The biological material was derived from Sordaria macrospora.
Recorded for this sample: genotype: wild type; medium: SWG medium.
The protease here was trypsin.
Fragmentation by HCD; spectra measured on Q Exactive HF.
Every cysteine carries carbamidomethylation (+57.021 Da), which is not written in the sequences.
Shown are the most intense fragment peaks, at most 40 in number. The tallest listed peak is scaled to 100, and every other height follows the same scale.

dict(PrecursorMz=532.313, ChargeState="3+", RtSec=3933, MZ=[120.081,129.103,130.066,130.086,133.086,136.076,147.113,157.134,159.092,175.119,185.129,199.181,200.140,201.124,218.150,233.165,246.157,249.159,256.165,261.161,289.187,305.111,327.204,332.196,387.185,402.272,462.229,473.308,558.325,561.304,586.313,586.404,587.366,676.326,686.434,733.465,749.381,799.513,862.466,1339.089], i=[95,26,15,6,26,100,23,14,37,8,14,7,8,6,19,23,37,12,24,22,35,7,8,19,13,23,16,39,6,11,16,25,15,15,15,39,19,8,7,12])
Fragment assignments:
y1 +K: 147.113
y2 +A: 218.150
y3 +A: 289.187
y4 +I: 402.272
y5 +A: 473.308
y7 +FL: 733.465
b2 +AK: 200.140
b6: 586.313
b7 +Y: 749.381
b8 +L: 862.466
y1-H2O: 129.103
y1-NH3: 130.086
y2-NH3: 201.124
a6: 558.325
int LA-CO: 157.134
int LA: 185.129
int LF-CO: 233.165
int AIA: 256.165
int LF: 261.161
int AIAA: 327.204
int FLA: 332.196
int DTAV: 387.185
imm(F): 120.081
imm(Y): 136.076
Top hit: AKDTAVYLFLAIAAK
Estimated confidence: confident, 99%
Mods: none; Bonds covered: 9 of 14; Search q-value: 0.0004; Protein match: Importin N-terminal domain-containing protein (SMACR_04482, A0A8S9A044); Residues: 416-430; Species: Sordaria macrospora; Neutral mass: 1593.917 Da